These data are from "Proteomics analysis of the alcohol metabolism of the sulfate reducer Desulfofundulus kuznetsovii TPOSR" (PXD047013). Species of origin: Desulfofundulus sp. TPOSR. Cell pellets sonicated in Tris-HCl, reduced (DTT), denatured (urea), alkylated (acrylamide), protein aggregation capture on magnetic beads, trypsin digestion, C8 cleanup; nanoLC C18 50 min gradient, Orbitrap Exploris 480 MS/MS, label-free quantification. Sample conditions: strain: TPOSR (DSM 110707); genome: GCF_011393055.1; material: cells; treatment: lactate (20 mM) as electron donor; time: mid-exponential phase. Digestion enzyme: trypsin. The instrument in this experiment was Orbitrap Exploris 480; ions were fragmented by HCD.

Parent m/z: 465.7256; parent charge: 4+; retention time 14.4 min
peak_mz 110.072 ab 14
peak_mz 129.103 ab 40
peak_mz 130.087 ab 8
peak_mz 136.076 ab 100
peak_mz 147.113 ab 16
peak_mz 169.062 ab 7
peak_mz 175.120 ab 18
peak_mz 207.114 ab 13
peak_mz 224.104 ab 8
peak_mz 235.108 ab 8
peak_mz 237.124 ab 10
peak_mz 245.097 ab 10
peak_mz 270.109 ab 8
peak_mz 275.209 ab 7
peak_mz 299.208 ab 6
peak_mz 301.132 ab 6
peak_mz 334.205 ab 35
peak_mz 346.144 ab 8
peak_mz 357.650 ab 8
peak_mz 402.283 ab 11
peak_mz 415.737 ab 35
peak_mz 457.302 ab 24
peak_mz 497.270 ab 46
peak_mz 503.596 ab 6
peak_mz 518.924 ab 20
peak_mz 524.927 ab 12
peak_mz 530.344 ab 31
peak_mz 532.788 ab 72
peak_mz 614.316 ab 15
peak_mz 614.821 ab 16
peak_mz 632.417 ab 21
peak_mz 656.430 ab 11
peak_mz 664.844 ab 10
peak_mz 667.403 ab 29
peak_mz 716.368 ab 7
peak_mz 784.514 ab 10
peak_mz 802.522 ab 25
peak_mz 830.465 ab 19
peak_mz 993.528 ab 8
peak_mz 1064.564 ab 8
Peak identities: {"175.120": "y1 +R", "402.283": "y3 +VK", "530.344": "y4 +Q", "667.403": "y5 +H", "334.205": "y5^2", "830.465": "y6 +Y", "415.737": "y6^2", "993.528": "y7 +Y", "497.270": "y7^2", "1064.564": "y8 +A", "532.788": "y8^2", "614.316": "y9^2 +Y", "664.844": "y10^2 +T", "524.927": "y12^3 +PM(ox)", "169.062": "b2-H2O", "270.109": "b3-H2O", "207.114": "YA-CO internal", "235.108": "YA internal", "245.097": "PM(ox) internal", "301.132": "YH internal", "346.144": "TPM(ox) internal", "110.072": "imm H", "136.076": "imm Y", "614.821": "y9^2 M+1"}
Potential peptides:
  EGTPM(ox)TYAYYHQVKR, 99%
Modified residues: oxidation on M5; Chemical formula: C83H122N22O25S; Calculated mass: 1858.8672 Da; Precursor mass error: +3.3 ppm; Share of listed intensity explained: 70%; Bonds covered: 10 of 14; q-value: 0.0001; Neutral mass: 1858.873 Da; Residues the ladder does not order: E1-T3, P4-M5, V13-K14